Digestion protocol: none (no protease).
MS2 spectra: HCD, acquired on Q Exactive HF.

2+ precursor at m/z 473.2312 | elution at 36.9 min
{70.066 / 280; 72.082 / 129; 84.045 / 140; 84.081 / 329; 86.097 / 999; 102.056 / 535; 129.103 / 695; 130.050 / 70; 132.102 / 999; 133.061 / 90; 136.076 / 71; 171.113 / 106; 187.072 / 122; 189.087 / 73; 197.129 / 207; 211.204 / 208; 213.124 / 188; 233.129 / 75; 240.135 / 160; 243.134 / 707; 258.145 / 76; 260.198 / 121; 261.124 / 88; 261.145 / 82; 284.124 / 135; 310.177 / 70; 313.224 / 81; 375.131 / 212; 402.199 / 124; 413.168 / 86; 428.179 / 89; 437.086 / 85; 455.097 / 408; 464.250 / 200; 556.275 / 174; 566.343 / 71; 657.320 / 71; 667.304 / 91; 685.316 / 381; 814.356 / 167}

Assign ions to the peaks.
70.066 -> immonium P, 84.045 -> immonium E-H2O, 84.081 -> immonium K-NH3, 86.097 -> immonium L/I, 102.056 -> immonium E, 132.102 -> y1, 187.072 -> int. GE, 240.135 -> b2-H2O, 243.134 -> y2-H2O, 258.145 -> b2, 261.145 -> y2, 284.124 -> int. PGE, 402.199 -> b4, 413.168 -> int. PGEE, 556.275 -> b6, 657.320 -> a7, 667.304 -> b7-H2O, 685.316 -> b7, 814.356 -> b8

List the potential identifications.
1) KESGPGEEL (confidence 99%)

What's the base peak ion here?
Identity of m/z 132.102: y1 - the last residue (L), charge 1+.

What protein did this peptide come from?
BBSome complex member BBS7 (BBS7, Q8IWZ6), residues 324 to 332.